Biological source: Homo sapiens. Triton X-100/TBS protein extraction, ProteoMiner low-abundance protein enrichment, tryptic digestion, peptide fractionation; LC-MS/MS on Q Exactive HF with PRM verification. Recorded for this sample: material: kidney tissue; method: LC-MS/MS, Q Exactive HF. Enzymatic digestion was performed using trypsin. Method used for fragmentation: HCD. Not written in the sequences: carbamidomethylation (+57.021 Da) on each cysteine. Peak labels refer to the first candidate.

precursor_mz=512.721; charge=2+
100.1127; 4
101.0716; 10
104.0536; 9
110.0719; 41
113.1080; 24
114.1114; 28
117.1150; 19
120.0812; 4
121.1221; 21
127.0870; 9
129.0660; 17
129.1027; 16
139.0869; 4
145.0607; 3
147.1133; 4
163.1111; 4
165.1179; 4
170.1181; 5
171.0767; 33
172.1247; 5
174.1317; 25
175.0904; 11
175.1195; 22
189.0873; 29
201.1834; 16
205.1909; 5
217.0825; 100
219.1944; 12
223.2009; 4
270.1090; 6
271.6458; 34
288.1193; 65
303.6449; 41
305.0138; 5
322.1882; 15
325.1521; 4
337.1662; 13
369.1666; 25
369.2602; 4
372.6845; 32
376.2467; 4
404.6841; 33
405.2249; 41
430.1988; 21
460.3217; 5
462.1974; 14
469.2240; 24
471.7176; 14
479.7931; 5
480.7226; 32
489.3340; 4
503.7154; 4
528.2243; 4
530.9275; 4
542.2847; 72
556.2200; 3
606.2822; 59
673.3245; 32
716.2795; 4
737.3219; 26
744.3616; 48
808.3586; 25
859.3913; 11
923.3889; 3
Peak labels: 175.1195 -> y1; 322.1882 -> y2; 469.2240 -> y3; 606.2822 -> y4; 303.6449 -> y4++; 737.3219 -> y5; 369.1666 -> y5++; 808.3586 -> y6; 404.6841 -> y6++; 923.3889 -> y7; 462.1974 -> y7++; 217.0825 -> b2; 288.1193 -> b3; 556.2200 -> b5; 405.2249 -> y3-CH4SO; 542.2847 -> y4-CH4SO; 271.6458 -> y4-CH4SO++; 673.3245 -> y5-CH4SO; 337.1662 -> y5-CH4SO++; 744.3616 -> y6-CH4SO; 372.6845 -> y6-CH4SO++; 859.3913 -> y7-CH4SO; 430.1988 -> y7-CH4SO++; 270.1090 -> b3-H2O; 189.0873 -> a2; 528.2243 -> a5; 480.7226 -> parent-CH4SO++; 503.7154 -> parent-H2O++; 104.0536 -> imm. M; 110.0719 -> imm. H; 120.0812 -> imm. F
Rank 1: TDAMHM[Oxidation]FR (confidence 0.99)
PTMs: oxidation on M6
Formula: C42H65N13O13S2
Observed mass: 1023.427 Da
Stretches of unproven order: none